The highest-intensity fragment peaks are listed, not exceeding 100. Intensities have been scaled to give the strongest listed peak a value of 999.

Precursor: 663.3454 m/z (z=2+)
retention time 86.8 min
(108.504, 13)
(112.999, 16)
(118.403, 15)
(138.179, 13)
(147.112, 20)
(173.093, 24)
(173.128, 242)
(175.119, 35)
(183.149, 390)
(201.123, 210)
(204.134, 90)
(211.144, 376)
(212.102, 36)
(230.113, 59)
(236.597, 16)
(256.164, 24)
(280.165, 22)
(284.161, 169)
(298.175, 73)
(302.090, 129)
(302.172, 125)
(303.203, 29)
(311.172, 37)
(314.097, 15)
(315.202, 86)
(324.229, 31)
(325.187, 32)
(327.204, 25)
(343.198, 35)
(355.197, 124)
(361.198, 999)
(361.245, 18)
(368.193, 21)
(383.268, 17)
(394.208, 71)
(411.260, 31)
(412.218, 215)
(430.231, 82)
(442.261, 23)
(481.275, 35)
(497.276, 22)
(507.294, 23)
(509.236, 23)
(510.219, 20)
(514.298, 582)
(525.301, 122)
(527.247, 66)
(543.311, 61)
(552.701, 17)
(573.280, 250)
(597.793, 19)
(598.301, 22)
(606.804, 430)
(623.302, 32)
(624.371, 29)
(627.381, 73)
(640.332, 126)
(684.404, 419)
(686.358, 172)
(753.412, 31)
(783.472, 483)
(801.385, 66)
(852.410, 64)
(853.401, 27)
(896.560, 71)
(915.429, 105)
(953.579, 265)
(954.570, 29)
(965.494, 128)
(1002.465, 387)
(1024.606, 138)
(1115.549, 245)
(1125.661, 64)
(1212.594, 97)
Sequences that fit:
1. IPLSNDLPDWR (confidence 99%)
PTMs: none | Chemical formula: C60H92N16O18 | Monoisotopic mass: 1324.6776 Da | Precursor mass error: -1.0 ppm | Backbone bonds with an ion: 9 of 10 | Taxon: Liquorilactobacillus hordei | Neutral mass: 1324.676 Da
Peak assignments: 175.12 y1 | 361.20 y2 | 573.28 y4 | 686.36 y5 | 801.39 y6 | 915.43 y7 | 1002.47 y8 | 1115.55 y9 | 1212.59 y10 | 606.80 y10 2+ | 211.14 b2 | 324.23 b3 | 411.26 b4 | 525.30 b5 | 640.33 b6 | 753.41 b7 | 965.49 b9 | 597.79 y10-H2O 2+ | 507.29 b5-H2O | 623.30 b6-NH3 | 183.15 a2 | 383.27 a4 | 280.17 int PLS-H2O | 298.18 int PLS | 412.22 int PLSN | 527.25 int PLSND
Probable co-eluting peptide: SLTAGIVGLPNVGK [z=2] - 147.11 y1 | 201.12 b2 | 204.13 y2 | 302.17 b3 | 303.20 y3 | 430.23 b5 | 514.30 y5 | 543.31 b6 | 627.38 y6 | 684.40 y7 | 783.47 y8 | 896.56 y9 | 953.58 y10 | 1125.66 y12

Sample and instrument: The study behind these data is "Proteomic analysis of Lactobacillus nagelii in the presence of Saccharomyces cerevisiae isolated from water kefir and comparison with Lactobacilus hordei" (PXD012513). The sample: organism: Liquorilactobacillus hordei; strain: TMW 1.1822; material: whole culture cells; treatment: none (single culture); time: 10 hour; medium: water kefir medium. The protein sample was treated with trypsin for digestion. MS instrument: Q Exactive HF | fragmentation: HCD.